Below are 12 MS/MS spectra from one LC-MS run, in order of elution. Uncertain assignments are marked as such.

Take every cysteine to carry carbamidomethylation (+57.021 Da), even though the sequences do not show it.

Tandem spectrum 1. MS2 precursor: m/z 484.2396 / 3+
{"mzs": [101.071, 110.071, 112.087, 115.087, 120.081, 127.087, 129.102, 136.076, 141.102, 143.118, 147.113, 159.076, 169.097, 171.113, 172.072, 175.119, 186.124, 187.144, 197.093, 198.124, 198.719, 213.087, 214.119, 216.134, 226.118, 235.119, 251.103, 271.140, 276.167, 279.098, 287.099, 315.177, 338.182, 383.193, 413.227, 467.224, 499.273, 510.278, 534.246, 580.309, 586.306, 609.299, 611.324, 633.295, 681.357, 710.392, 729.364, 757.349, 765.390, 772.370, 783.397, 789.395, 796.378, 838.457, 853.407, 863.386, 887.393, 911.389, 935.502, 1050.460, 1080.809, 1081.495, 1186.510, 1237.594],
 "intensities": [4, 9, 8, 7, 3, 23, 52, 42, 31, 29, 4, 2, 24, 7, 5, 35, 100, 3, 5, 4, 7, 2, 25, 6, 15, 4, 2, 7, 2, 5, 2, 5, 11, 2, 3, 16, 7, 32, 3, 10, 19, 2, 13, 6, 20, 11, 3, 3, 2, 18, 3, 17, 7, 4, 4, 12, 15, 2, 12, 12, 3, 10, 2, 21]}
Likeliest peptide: NVGIYDGESGQRR
P(correct): 0.90
Intensity explained: 48%
From protein: HTH La-type RNA-binding domain-containing protein (A0A3Q0KF80)
Order not fixed by the main ion series: N1-V2, Y5-D6, G7-R12
Peak identities:
101.071 → immonium Q
112.087 → immonium R-NH3
136.076 → immonium Y
143.118 → int. GI-CO
171.113 → int. GI
175.119 → y(1)+
186.124 → a(2)+
197.093 → b(2)-NH3+
214.119 → b(2)+
251.103 → int. YD-CO
271.140 → b(3)+
279.098 → int. YD
499.273 → y(4)-NH3+
534.246 → y(9)++
586.306 → y(5)-NH3+
772.370 → y(7)-NH3+
789.395 → y(7)+
887.393 → y(8)-NH3+
1050.460 → y(9)-NH3+
1237.594 → y(11)+

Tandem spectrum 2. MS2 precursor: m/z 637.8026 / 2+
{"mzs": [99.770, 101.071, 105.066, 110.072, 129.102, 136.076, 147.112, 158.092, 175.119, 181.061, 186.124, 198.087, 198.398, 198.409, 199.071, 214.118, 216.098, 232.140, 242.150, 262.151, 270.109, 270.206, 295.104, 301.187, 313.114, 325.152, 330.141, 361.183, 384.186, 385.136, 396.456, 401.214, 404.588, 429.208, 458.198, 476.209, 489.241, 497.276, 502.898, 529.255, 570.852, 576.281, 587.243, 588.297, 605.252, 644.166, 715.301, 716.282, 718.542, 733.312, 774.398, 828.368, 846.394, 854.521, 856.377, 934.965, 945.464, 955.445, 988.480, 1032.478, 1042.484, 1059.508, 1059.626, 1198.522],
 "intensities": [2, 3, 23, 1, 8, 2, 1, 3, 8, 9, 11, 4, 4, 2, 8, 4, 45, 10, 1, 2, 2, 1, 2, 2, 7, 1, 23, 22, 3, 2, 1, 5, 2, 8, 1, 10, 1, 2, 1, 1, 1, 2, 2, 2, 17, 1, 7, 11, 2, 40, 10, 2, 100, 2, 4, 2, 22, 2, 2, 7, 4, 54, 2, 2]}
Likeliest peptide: SQNVLQEDEGR
P(correct): 0.99
Intensity explained: 78%
From protein: arginine--tRNA ligase (A0A3Q0KM63)
Order not fixed by the main ion series: S1-Q2
Peak identities:
101.071 → immonium Q
158.092 → y(1)-NH3+
175.119 → y(1)+
186.124 → int. NV-CO
198.087 → b(2)-H2O+
199.071 → b(2)-NH3+
214.118 → int. NV
216.098 → b(2)+
232.140 → y(2)+
242.150 → int. LQ
313.114 → b(3)-NH3+
330.141 → b(3)+
361.183 → y(3)+
401.214 → a(4)+
429.208 → b(4)+
458.198 → y(4)-H2O+
476.209 → y(4)+
587.243 → y(5)-H2O+
605.252 → y(5)+
715.301 → y(6)-H2O+
716.282 → y(6)-NH3+
733.312 → y(6)+
846.394 → y(7)+
945.464 → y(8)+
1042.484 → y(9)-NH3+
1059.508 → y(9)+

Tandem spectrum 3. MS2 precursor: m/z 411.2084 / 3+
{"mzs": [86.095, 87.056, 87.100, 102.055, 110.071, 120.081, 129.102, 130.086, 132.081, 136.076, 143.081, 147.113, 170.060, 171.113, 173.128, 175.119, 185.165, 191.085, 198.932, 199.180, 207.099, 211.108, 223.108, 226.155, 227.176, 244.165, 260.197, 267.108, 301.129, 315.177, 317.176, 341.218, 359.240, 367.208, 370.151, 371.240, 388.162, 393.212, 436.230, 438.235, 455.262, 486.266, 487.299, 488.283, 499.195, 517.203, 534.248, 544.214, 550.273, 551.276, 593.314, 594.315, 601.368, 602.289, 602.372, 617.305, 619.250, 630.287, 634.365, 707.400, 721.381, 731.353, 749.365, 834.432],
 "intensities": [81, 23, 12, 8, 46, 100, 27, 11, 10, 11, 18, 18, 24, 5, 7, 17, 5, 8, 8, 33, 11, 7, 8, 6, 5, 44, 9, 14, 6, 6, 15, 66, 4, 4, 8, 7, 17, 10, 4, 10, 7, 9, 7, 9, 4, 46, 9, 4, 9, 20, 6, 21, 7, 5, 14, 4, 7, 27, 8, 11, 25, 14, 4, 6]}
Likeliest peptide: SYHELFNPPK
P(correct): 0.99
Intensity explained: 60%
From protein: Adenylate kinase 2 (Smp_061940, A0A3Q0KGQ7)
Order not fixed by the main ion series: S1-H3
Peak identities:
86.095 → immonium L/I
87.056 → immonium N
102.055 → immonium E
110.071 → immonium H
120.081 → immonium F
129.102 → y(1)-H2O+
130.086 → y(1)-NH3+
136.076 → immonium Y
147.113 → y(1)+
171.113 → y(3)++
223.108 → a(2)+
226.155 → y(2)-H2O+
244.165 → y(2)+
267.108 → int. HE
301.129 → int. YH
341.218 → y(3)+
370.151 → b(3)-H2O+
388.162 → b(3)+
438.235 → y(4)-NH3+
455.262 → y(4)+
499.195 → b(4)-H2O+
517.203 → b(4)+
534.248 → b(9)-H2O++
602.289 → a(5)+
630.287 → b(5)+

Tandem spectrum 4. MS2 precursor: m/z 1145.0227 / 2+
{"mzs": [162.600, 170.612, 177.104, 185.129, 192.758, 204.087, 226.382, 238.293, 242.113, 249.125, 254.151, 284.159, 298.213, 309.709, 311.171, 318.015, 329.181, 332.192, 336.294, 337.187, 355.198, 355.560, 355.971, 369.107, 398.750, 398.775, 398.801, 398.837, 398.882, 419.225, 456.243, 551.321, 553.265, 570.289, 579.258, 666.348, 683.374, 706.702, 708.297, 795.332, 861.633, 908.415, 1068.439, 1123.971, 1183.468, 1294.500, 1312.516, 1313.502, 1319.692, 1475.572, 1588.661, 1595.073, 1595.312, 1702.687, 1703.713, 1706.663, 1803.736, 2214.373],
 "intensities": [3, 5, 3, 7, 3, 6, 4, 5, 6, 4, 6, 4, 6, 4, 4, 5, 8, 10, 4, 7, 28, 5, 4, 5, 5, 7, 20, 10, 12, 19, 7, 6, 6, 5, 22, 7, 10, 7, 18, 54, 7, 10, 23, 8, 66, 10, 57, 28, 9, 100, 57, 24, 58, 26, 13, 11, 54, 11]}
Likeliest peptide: IASTLTNLYEDCLSECSGGAK
P(correct): 0.99
Intensity explained: 63%
From protein: Putative programmed cell death 6-interacting protein (A0A3Q0KIV9)
Order not fixed by the main ion series: I1-A2, S3-L5, G18-K21
Peak identities:
185.129 → b(2)+
254.151 → b(3)-H2O+
311.171 → int. LTN-H2O
329.181 → int. LTN
332.192 → y(4)+
355.198 → b(4)-H2O+
419.225 → y(5)+
579.258 → y(6)+
683.374 → b(7)-H2O+
708.297 → y(7)+
795.332 → y(8)+
908.415 → y(9)+
1068.439 → y(10)+
1183.468 → y(11)+
1294.500 → y(12)-H2O+
1312.516 → y(12)+
1475.572 → y(13)+
1588.661 → y(14)+
1702.687 → y(15)+
1803.736 → y(16)+

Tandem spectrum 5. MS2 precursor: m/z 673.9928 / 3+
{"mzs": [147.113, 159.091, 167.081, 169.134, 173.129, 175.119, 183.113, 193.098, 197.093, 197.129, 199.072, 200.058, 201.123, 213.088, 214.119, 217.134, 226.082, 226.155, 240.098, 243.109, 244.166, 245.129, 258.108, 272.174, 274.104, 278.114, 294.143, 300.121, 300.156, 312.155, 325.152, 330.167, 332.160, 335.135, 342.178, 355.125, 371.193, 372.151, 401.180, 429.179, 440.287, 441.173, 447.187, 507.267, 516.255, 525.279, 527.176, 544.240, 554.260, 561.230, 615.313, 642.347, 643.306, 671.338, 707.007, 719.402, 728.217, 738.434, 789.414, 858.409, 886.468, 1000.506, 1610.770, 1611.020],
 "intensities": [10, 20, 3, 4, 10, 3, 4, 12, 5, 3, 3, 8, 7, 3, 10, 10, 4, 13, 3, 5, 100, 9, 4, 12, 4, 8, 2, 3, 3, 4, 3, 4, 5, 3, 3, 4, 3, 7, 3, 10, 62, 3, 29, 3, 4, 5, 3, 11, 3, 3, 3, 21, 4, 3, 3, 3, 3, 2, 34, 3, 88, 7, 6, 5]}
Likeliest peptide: VNQESLEGYNPFSDPVPK
P(correct): 0.99
Intensity explained: 78%
From protein: Secretory carrier-associated membrane protein (A0A3Q0KL87)
Order not fixed by the main ion series: V1-N2, E4-L6, E7-Y9, S13-D14, P15-V16
Peak identities:
147.113 → y(1)+
169.134 → int. PV-CO
173.129 → int. SL-CO
183.113 → int. SL-H2O
197.093 → b(2)-NH3+
197.129 → int. PV
201.123 → int. SL
213.088 → int. DP
214.119 → b(2)+
217.134 → int. PF-CO
226.155 → y(2)-H2O+
240.098 → int. QE-H2O
243.109 → int. NQ
244.166 → y(2)+
245.129 → int. PF
258.108 → int. QE
278.114 → int. YN
300.121 → int. SDP
300.156 → int. LEG
312.155 → int. DPV
325.152 → b(3)-NH3+
330.167 → int. ESL
332.160 → int. PFS
335.135 → int. GYN
342.178 → b(3)+
372.151 → int. NQE
440.287 → y(4)+
447.187 → int. PFSD
544.240 → int. PFSDP
642.347 → y(6)+
643.306 → int. PFSDPV
671.338 → b(6)+
789.414 → y(7)+
886.468 → y(8)+
1000.506 → y(9)+

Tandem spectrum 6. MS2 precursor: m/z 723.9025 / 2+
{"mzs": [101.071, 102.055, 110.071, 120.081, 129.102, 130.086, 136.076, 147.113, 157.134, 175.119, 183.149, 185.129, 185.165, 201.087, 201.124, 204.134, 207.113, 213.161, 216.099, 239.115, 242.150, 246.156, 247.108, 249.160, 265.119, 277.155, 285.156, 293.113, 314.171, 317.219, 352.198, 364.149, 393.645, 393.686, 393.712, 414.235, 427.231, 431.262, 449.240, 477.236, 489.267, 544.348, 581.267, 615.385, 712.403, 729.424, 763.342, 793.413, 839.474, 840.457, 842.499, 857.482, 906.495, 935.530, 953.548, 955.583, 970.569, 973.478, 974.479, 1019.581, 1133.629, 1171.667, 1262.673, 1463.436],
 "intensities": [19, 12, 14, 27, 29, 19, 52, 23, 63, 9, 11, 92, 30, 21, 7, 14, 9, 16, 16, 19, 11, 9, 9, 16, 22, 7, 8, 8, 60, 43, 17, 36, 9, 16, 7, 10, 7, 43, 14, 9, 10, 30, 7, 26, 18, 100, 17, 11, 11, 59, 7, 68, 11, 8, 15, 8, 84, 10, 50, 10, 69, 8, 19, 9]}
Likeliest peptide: IAEYLQNALNGLK
P(correct): 0.99
Intensity explained: 73%
Order not fixed by the main ion series: I1-A2, G11-L12
Peak identities:
101.071 → immonium Q
102.055 → immonium E
129.102 → y(1)-H2O+
130.086 → y(1)-NH3+
136.076 → immonium Y
147.113 → y(1)+
157.134 → a(2)+
185.129 → b(2)+
201.087 → int. AE
242.150 → int. LQ
249.160 → int. YL-CO
265.119 → int. EY-CO
277.155 → int. YL
285.156 → int. LNG
293.113 → int. EY
314.171 → b(3)+
317.219 → y(3)+
364.149 → int. AEY
414.235 → y(4)-NH3+
427.231 → int. LQNA
431.262 → y(4)+
449.240 → a(4)+
477.236 → b(4)+
544.348 → y(5)+
615.385 → y(6)+
712.403 → y(7)-NH3+
729.424 → y(7)+
840.457 → y(8)-NH3+
857.482 → y(8)+
953.548 → y(9)-NH3+
970.569 → y(9)+
1133.629 → y(10)+
1262.673 → y(11)+

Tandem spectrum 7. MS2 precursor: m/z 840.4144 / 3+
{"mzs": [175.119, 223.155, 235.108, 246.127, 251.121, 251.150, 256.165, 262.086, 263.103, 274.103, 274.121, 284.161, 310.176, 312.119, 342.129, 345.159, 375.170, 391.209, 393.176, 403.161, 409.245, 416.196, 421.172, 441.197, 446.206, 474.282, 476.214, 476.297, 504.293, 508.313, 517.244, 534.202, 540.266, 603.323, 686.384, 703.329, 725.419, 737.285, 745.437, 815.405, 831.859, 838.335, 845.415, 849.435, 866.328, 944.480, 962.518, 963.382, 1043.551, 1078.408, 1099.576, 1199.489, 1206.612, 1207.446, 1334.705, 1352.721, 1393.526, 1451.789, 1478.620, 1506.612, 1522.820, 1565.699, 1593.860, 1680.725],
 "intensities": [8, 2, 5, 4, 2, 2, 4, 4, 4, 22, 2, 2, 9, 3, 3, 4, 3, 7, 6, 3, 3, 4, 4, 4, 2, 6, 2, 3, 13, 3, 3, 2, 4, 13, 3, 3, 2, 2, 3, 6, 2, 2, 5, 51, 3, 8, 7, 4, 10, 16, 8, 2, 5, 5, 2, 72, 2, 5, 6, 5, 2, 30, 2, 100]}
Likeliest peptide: SADFMTCIAAVPGVHIPEDVVYK
P(correct): 0.99
Intensity explained: 47%
From protein: GMP synthase (glutamine-hydrolyzing) (G4M0Y0)
Order not fixed by the main ion series: S1-D3, M5-I8, P12-V14, P17-D19, Y22-K23
Peak identities:
256.165 → int. IAA
274.103 → b(3)+
310.176 → y(2)+
342.129 → int. PED
345.159 → int. CIA
375.170 → int. TCI
391.209 → int. PGVH
393.176 → a(4)+
403.161 → b(4)-H2O+
409.245 → y(3)+
416.196 → int. CIAA
421.172 → b(4)+
441.197 → int. PEDV
446.206 → int. TCIA
504.293 → int. PGVHI
508.313 → y(4)+
534.202 → b(5)-H2O+
540.266 → int. PEDVV
703.329 → int. PEDVVY
849.435 → y(7)+
962.518 → y(8)+
1099.576 → y(9)+
1334.705 → y(12)-H2O+
1352.721 → y(12)+
1451.789 → y(13)+
1522.820 → y(14)+
1593.860 → y(15)+

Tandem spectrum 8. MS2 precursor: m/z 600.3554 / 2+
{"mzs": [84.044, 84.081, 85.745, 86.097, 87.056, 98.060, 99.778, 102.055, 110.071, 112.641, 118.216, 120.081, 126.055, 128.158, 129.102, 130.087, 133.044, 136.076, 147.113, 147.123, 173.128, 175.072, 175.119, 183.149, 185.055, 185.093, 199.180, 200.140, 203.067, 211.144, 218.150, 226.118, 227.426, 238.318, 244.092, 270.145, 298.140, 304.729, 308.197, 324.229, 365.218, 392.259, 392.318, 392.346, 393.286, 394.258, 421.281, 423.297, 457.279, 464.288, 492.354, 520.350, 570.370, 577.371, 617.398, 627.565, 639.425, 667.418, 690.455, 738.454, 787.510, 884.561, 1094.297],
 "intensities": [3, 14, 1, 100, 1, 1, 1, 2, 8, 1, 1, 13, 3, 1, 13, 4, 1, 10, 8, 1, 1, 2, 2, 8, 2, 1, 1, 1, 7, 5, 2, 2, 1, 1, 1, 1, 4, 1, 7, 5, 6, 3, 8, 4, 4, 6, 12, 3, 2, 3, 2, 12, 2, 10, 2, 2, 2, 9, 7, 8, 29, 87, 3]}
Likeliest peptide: DSIPPLIVFAK
P(correct): 0.99
Intensity explained: 81%
From protein: Uroporphyrinogen decarboxylase (G4VSS2)
Order not fixed by the main ion series: D1-S2
Peak identities:
84.081 → immonium K-NH3
86.097 → immonium L/I
120.081 → immonium F
129.102 → y(1)-H2O+
130.087 → y(1)-NH3+
147.113 → y(1)+
175.072 → a(2)+
183.149 → int. IP-CO
185.055 → b(2)-H2O+
200.140 → y(2)-H2O+
203.067 → b(2)+
211.144 → int. IP
218.150 → y(2)+
298.140 → b(3)-H2O+
308.197 → int. IPP
324.229 → int. PLI
365.218 → y(3)+
394.258 → y(7)++
421.281 → int. IPPL
423.297 → int. PLIV
464.288 → y(4)+
520.350 → int. PPLIV
577.371 → y(5)+
667.418 → int. PPLIVF
690.455 → y(6)+
787.510 → y(7)+
884.561 → y(8)+

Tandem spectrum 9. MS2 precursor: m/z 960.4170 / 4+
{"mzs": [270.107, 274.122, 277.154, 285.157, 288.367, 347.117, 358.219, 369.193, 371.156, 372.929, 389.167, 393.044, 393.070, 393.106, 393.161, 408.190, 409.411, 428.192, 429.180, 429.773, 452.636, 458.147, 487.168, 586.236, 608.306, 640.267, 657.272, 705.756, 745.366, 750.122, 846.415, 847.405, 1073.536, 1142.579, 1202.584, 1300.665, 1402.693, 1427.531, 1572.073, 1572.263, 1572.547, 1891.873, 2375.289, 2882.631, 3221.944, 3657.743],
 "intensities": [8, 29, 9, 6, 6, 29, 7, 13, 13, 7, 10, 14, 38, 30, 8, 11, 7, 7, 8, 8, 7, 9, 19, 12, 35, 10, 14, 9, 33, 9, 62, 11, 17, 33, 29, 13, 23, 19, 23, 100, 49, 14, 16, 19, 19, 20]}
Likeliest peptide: TGTEWCIYPTYDYTHCLCDSIENITHSLCTK
P(correct): 0.90
Intensity explained: 26%
Order not fixed by the main ion series: T1-E4, W5-D19, S20-I21, N23-I24, S27-L28, C29-K31
Peak identities:
371.156 → b(4)-H2O+
389.167 → b(4)+
408.190 → y(3)+
608.306 → y(5)+
745.366 → y(6)+
846.415 → y(7)+
1073.536 → y(9)+
1202.584 → y(10)+
1402.693 → y(12)+

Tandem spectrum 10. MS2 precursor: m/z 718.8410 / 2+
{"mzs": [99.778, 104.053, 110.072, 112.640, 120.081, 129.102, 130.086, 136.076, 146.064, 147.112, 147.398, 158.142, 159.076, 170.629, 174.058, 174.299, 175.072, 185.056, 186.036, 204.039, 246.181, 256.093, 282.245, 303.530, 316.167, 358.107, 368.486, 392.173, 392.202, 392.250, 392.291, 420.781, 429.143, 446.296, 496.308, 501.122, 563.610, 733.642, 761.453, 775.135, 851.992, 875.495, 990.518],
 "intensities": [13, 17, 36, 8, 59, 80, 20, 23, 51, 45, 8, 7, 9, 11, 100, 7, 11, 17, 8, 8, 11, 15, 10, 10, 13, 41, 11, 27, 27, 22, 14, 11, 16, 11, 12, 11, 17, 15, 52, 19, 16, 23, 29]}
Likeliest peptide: (+42.01)-MDSADNPFASLVK
P(correct): 0.99
Intensity explained: 59%
From protein: Ubiquitin conjugation factor E4 A (A0A3Q0KDX8)
Order not fixed by the main ion series: D2-A4, P7-A9, S10-L11
Peak identities:
104.053 → immonium M
120.081 → immonium F
129.102 → y(1)-H2O+
130.086 → y(1)-NH3+
146.064 → a(1)+
147.112 → y(1)+
159.076 → int. SA
174.058 → b(1)+
246.181 → y(2)+
316.167 → int. PFA
358.107 → b(3)-H2O+
429.143 → b(4)-H2O+
446.296 → y(4)+
761.453 → y(7)+
875.495 → y(8)+
990.518 → y(9)+

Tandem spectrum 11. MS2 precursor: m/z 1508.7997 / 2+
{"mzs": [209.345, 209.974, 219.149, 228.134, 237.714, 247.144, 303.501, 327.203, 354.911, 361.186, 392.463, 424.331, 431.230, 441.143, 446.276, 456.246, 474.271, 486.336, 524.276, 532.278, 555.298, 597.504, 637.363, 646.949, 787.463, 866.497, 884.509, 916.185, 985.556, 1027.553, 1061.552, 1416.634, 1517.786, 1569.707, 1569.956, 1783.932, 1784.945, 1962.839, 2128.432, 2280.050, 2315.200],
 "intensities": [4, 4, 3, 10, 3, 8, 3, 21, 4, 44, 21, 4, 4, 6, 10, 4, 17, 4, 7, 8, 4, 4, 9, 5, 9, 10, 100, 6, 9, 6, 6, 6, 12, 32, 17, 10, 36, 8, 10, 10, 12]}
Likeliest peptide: FVNIVEPVYATPAVGLTMETPPLTDITK
P(correct): 0.90
Intensity explained: 56%
From protein: Smp_202690 (A0A3Q0KV25)
Order not fixed by the main ion series: F1-V2, V5-E6, P7-Y9, A10-T11, P12-E19, P22-K28
Peak identities:
219.149 → a(2)+
228.134 → int. NI
247.144 → b(2)+
327.203 → int. VNI
361.186 → b(3)+
431.230 → int. PVYA
446.276 → a(4)+
456.246 → int. NIVE
474.271 → b(4)+
532.278 → int. PVYAT
787.463 → y(7)+
866.497 → y(8)-H2O+
884.509 → y(8)+
985.556 → y(9)+
1061.552 → b(9)+
1783.932 → y(17)+
2315.200 → y(22)+

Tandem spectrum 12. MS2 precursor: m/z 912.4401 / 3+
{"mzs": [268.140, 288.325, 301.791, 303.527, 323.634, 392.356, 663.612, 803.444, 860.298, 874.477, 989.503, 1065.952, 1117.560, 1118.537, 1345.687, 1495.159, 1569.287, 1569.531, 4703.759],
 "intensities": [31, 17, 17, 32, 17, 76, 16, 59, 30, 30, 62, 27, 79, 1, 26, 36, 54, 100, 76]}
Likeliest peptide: (-17.03)-QRPPLLDADQLNFSNFDYYSHLV
P(correct): 0.60
Alternative assignments: another sequence or form (prob. 0.40)
Peak identities:
268.140 → b(2)+
803.444 → b(7)+
874.477 → b(8)+
989.503 → b(9)+
1117.560 → b(10)+

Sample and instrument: The sample is from Schistosoma mansoni. Conditions of this sample: material: esophageal fragment; time: adult, 45 days after mouse infection. Digestion: trypsin.